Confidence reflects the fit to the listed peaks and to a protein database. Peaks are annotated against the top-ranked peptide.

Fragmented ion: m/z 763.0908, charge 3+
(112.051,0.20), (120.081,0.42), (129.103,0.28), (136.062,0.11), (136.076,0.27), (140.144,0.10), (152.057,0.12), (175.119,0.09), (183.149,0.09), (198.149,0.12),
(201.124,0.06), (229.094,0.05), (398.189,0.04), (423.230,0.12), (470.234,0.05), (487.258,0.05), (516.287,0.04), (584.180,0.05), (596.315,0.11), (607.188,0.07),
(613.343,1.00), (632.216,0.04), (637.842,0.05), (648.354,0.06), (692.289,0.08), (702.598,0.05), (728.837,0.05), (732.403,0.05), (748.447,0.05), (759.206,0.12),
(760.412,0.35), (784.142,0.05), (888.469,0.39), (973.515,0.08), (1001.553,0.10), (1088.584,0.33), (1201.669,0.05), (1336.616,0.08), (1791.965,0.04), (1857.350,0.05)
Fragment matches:
ion	m/z
y1 +R	175.12
y4 +LNN	516.29
y5 +P	613.34
y6 +F	760.41
y7 +Q	888.47
y8 +L	1001.55
y9 +S	1088.58
y10 +L	1201.67
b7^2+	423.23
b8 +Q	973.52
b8^2+	487.26
y5-NH3	596.32
internal-LS	201.12
internal-NN	229.09
internal-INNQ	470.23
Imm-F	120.08
Best match: KIFDINNQLLSLQFPLNNR
Estimated probability: 99%
Modifications: none; Elemental formula: C104H167N29O29; Monoisotopic mass: 2286.2485 Da; Precursor error: +0.9 ppm; Bonds covered: 10 of 18; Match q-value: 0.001; Species: Exaiptasia diaphana; Observed mass: 2286.251 Da; Order taken from the database: K1-N7, L16-N18

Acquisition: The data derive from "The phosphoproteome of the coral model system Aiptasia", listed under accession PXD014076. This sample is of Exaiptasia diaphana origin. Conditions of this sample: material: whole anemones; extract: TiO2 phosphopeptide enrichment after high pH fractionation. The peptides result from digestion with trypsin. The software merged each recognised isotope cluster into one peak at charge 1.